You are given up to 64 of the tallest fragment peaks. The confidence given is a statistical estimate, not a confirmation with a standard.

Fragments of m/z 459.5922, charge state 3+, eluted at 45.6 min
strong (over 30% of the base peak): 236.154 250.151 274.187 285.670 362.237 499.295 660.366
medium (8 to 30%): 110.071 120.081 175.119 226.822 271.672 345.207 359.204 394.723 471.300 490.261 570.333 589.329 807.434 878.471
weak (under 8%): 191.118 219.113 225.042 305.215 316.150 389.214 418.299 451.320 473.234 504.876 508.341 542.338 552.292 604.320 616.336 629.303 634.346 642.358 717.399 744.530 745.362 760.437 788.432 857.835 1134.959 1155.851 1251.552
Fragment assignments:
175.12: y1 +R
274.19: y2 +V
389.21: y3 +D
490.26: y4 +T
589.33: y5 +V
660.37: y6 +A
807.43: y7 +F
878.47: y8 +A
362.24: b1 +[TMTpro]-G
499.30: b2 +H
250.15: b2^2
570.33: b3 +A
285.67: b3^2
717.40: b4 +F
359.20: b4^2
788.43: b5 +A
394.72: b5^2
552.29: b8^2 +VTD
473.23: y4-17
642.36: y6-18
471.30: a2
542.34: a3
760.44: a5
191.12: AF-28 internal
219.11: AF internal
316.15: VTD internal
110.07: imm H
120.08: imm F
305.22: whole tag
Match: [TMTpro]-GHAFAVTDVR (very strong, 99%)
Modifications: a TMTpro tag on the N-terminus; Chemical formula: C55[13C]7H98N16[15N]2O17; Calculated monoisotopic mass: 1375.7533 Da; Share of listed intensity explained: 81%; Bonds covered: 9 of 9; Precursor neutral mass: 1375.755 Da; Residues whose order the peaks leave open: none

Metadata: The protein sample was treated with trypsin for digestion. The peptides were measured on Orbitrap Fusion Lumos.